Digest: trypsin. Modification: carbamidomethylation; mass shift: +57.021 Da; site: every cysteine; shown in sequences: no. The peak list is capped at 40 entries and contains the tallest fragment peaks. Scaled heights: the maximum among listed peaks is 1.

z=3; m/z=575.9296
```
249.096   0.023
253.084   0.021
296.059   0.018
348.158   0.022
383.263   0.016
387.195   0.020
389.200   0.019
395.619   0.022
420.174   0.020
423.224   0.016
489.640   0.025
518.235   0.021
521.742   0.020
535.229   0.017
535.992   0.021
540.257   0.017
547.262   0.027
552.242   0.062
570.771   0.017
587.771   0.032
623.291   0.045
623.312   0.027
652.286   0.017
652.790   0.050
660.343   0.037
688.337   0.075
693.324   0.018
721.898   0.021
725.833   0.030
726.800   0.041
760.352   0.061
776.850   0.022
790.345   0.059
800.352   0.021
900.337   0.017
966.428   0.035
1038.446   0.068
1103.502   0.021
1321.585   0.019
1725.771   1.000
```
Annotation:
y3 423.224
y5 623.312
y6 760.352
y8 1038.446
b3 389.200
b4 518.235
b6 688.337
b8 966.428
b9 1103.502
b9++ 552.242
b10++ 587.771
b11++ 652.286
b12++ 725.833
b13++ 790.345
y13-NH3++ 776.850
a6 660.343
Top candidate: RMTEGIYDHAEFEK
Confidence in the match: confident
Intensity explained: 28%
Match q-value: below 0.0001
Observed mass: 1724.767 Da